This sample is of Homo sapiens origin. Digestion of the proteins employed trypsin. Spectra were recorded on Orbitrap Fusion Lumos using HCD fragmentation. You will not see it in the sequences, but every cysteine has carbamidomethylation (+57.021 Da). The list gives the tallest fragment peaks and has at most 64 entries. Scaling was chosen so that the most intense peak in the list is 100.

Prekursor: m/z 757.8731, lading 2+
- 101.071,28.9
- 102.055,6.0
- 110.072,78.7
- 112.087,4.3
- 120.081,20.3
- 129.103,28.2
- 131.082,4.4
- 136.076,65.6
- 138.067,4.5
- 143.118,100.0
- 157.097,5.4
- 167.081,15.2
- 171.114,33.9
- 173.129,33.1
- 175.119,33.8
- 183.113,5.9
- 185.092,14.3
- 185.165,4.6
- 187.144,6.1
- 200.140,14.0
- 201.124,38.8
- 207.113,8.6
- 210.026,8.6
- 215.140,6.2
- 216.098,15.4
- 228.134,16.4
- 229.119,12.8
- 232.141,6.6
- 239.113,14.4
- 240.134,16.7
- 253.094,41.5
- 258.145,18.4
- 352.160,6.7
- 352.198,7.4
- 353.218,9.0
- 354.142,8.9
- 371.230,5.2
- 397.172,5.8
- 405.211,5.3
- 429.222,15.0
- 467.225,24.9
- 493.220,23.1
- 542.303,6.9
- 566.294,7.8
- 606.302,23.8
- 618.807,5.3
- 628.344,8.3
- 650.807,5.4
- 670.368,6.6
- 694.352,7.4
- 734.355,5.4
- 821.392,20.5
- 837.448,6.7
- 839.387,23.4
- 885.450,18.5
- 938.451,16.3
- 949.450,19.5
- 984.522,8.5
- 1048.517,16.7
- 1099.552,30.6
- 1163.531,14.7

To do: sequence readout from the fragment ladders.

Taking the precursor at m/z 757.8731 with its charge of 2+, we get a neutral mass of 1513.732 Da.

y series, read from the C-terminus, beginning at water plus a proton (19.018):
y1 175.119: +156.101 = R
y2 232.141: +57.022 = G
y4 493.220: +261.079 = perhaps C(+57.02) + T, or M(+15.99) + N (order unknown)
y5 606.302: +113.082 = L/I
y6 734.355: +128.053 = Q
y7 821.392: +87.037 = S
y8 949.450: +128.058 = Q
y9 1048.517: +99.067 = V
Gap from the last y ion to MH+: 466.22 = a gap of unknown composition

b series, read from the N-terminus, beginning at a proton (1.007):
b2 215.140: +214.133 = perhaps L/I + T (order unknown)
b3 352.198: +137.058 = H
b4 467.225: +115.027 = D
b5 566.294: +99.069 = V
b6 694.352: +128.058 = Q

Reading, N- to C-terminus: <214.133>HDVQSQL<261.079>GR (unresolved stretches are given as masses). Mass does not tell L from I, so L stands for either.

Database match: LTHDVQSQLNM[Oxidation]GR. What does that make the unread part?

LT weighs 214.132, for the gap of 214.133.
NM[Oxidation] weighs 261.078, for the gap of 261.079.
Calculated mass 1513.731 Da; observed 1513.732 Da.

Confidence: 99%
Fragment assignments: 101.071: Q immonium; 110.072: H immonium; 112.087: R-NH3 immonium; 175.119: y1; 187.144: a2; 215.140: b2; 232.141: y2; 352.160: int HDV; 352.198: b3; 354.142: int THD; 429.222: y4-CH4SO; 467.225: b4; 493.220: y4; 542.303: y5-CH4SO; 566.294: b5; 606.302: y5; 618.807: y11-CH4SO 2+; 650.807: y11 2+; 670.368: y6-CH4SO; 694.352: b6; 734.355: y6; 821.392: y7; 885.450: y8-CH4SO; 949.450: y8; 984.522: y9-CH4SO; 1048.517: y9; 1099.552: y10-CH4SO